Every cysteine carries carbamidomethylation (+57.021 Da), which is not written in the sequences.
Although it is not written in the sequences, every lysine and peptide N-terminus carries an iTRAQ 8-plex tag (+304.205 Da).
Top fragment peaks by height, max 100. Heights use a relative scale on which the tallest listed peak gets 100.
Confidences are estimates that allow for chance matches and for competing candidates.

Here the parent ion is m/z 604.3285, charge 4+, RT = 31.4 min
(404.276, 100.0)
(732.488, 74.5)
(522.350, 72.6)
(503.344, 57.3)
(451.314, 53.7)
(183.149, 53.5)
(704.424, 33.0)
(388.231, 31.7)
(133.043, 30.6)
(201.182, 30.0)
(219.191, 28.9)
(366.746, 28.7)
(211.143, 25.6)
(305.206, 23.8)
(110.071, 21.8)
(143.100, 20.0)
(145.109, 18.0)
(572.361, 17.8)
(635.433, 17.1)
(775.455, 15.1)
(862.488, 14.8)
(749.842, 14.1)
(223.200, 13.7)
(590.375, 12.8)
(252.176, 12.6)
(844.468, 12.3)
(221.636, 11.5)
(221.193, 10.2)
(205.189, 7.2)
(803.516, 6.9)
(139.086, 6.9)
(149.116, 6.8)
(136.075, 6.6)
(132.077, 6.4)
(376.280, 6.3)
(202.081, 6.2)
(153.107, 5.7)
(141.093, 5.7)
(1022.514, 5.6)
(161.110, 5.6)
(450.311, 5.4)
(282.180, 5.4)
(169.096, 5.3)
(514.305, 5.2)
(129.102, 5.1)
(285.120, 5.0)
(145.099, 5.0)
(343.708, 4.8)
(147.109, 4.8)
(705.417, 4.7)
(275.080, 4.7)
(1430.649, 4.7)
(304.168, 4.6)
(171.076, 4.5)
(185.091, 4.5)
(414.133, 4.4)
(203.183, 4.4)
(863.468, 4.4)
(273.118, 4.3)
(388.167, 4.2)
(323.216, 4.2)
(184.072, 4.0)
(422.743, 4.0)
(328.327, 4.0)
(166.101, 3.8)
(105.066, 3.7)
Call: VVSNASCTTNCLAPLAK (99%)
Modified residues: only the fixed ones | Molecular formula: C88[13C]14H176N28[15N]2O32S2 | Calculated mass: 2413.2919 Da | Error: -2.9 ppm | Explained intensity: 64% | Bonds covered: 12 of 16 | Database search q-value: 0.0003 | Neutral mass: 2413.285 Da
Fragment matches: y1 (451.314), y2 (522.350), y3 (635.433), y4 (732.488), y4(2+) (366.746), y5 (803.516), b1 (404.276), b2 (503.344), b3 (590.375), b4 (704.424), b5 (775.455), b6 (862.488), b7 (1022.514), b3-H2O (572.361), b6-H2O (844.468), a1 (376.280), AP internal (169.096), PL-CO internal (183.149), SN-H2O internal (184.072), SN internal (202.081), PL internal (211.143), SNA internal (273.118), NC internal (275.080), LAP internal (282.180), immonium C(cam) (133.043)

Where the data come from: The peptides result from digestion with trypsin. Acquired on Q Exactive.